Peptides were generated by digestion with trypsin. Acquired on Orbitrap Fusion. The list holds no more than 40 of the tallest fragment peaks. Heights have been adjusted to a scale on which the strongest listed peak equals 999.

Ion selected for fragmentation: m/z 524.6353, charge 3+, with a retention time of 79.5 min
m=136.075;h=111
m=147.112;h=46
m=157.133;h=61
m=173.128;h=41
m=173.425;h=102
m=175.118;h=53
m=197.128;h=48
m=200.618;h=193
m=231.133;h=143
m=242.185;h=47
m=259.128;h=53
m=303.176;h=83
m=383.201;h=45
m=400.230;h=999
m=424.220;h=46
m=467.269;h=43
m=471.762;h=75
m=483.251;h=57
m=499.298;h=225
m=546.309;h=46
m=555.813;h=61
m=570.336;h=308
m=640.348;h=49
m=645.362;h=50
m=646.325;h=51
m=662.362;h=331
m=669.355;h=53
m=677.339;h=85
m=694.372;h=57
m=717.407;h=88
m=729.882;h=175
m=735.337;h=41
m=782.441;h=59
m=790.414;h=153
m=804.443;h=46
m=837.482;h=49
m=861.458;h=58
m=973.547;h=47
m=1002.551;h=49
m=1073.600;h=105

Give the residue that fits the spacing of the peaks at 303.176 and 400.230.
The match is proline (P): gap 97.054, residue mass 97.053.

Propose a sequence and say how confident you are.
LKTPVTAGSFAVPAGR - 0.99

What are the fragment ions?
175.12 is y1; 303.18 is y3; 400.23 is y4; 200.62 is y4²⁺; 499.30 is y5; 570.34 is y6; 717.41 is y7; 804.44 is y8; 861.46 is y9; 242.19 is b2; 1002.55 is b10; 1073.60 is b11; 383.20 is y4-NH3; 837.48 is b9-H2O; 662.36 is b14-NH3²⁺; 197.13 is internal PV

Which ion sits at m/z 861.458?
Peak at m/z 861.458, assigned y9: the last 9 residues (GSFAVPAGR), charge 1+.

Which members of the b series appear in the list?
b2, b10 and b11.

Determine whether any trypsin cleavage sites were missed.
1 skipped, after K2.

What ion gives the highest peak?
m/z: 400.230 | Ion: y4 | Description: the last 4 residues (PAGR), charge 1+